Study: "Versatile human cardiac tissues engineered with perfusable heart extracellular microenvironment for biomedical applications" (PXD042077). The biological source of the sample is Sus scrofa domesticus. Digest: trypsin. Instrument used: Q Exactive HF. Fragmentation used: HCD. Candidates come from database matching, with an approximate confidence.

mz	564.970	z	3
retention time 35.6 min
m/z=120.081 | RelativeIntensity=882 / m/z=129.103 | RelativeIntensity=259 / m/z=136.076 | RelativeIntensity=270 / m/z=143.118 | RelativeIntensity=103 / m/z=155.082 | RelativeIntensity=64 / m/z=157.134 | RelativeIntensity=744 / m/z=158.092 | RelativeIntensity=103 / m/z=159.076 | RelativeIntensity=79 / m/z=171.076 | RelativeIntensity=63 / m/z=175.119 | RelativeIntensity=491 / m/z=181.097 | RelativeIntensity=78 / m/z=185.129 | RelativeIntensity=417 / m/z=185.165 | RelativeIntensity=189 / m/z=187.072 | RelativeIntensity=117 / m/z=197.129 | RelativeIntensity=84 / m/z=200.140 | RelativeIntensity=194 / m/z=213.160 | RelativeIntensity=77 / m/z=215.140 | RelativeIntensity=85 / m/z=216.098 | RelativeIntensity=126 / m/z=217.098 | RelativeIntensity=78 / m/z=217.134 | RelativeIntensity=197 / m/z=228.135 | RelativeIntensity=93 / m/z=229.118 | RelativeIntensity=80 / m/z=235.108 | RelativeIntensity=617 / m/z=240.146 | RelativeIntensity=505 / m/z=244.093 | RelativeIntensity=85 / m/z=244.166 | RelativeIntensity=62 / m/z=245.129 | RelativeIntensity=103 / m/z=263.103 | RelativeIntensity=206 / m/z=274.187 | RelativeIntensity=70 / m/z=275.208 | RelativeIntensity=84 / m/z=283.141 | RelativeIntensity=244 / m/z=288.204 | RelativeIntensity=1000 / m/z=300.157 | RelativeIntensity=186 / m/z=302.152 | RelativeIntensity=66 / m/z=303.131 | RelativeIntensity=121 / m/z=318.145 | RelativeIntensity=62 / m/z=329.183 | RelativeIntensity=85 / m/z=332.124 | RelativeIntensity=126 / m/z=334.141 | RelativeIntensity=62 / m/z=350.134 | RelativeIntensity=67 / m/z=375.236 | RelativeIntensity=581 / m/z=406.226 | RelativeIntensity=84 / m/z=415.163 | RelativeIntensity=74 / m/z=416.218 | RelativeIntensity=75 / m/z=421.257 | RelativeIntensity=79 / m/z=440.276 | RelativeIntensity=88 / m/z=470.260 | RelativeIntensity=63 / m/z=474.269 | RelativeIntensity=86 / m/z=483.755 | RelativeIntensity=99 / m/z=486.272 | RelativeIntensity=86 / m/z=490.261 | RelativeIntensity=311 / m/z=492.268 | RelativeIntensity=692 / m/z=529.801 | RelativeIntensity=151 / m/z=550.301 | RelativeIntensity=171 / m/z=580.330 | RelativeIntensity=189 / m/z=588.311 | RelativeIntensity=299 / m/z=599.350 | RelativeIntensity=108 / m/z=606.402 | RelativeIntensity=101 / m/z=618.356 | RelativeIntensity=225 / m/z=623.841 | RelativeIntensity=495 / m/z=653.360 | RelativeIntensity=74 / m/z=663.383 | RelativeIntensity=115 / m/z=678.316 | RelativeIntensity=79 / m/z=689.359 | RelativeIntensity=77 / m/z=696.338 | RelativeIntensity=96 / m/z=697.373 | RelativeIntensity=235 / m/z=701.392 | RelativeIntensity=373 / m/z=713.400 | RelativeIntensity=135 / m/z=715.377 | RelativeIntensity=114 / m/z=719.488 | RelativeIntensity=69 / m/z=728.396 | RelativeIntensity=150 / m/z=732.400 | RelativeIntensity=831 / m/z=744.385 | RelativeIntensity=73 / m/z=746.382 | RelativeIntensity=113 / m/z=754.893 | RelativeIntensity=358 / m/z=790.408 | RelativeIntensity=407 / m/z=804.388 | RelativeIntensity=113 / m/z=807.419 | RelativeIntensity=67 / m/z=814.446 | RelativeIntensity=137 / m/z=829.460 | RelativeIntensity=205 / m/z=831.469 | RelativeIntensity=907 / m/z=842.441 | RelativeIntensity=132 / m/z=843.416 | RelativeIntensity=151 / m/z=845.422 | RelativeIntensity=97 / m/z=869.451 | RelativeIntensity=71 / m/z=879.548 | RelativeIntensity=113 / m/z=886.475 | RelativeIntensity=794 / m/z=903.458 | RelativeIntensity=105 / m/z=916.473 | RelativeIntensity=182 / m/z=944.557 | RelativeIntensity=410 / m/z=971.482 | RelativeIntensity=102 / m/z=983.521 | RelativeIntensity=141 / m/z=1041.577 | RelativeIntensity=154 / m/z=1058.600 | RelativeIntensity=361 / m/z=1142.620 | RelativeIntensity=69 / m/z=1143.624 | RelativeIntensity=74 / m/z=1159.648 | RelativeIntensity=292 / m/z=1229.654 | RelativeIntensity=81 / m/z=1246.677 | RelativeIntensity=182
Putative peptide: IADFSTNLVNKDSLR
Conf.: almost certain
Modified residues: none
Elemental formula: C73H121N21O25
Monoisotopic mass: 1691.8842 Da
Matched intensity: 61%
Bonds covered: 14 of 14
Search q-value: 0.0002
Order taken from the database: none
Peak identities:
immonium F: 120.081
a2: 157.134
y1-NH3: 158.092
internal-AD-CO: 159.076
y1: 175.119
b2: 185.129
internal-LV-CO: 185.165
internal-AD: 187.072
internal-NL-CO: 200.140
internal-LV: 213.160
internal-TN: 216.098
internal-FS-H2O: 217.098
internal-NL: 228.135
internal-FS: 235.108
internal-DF: 263.103
y2: 288.204
b3: 300.157
internal-STN: 303.131
internal-TNL: 329.183
internal-DFS-H2O: 332.124
internal-ADF: 334.141
internal-DFS: 350.134
y3: 375.236
internal-STNL: 416.218
y4: 490.261
y9++: 529.801
y10++: 580.330
y5: 618.356
y11++: 623.841
y12++: 697.373
y6-NH3: 715.377
y6: 732.400
y13-NH3++: 746.382
y13++: 754.893
y14++: 790.408
y7-NH3: 814.446
y7: 831.469
y8: 944.557
y9-NH3: 1041.577
y9: 1058.600
y10-NH3: 1142.620
y10-NH3 isotope: 1143.624
y10: 1159.648
y11-NH3: 1229.654
y11: 1246.677
Likely co-fragmented peptide: RIESLNEEIAFLKK [z=3] - y2 275.208, b5 599.350, y5 606.402, b6 713.400, b7 842.441, b8 971.482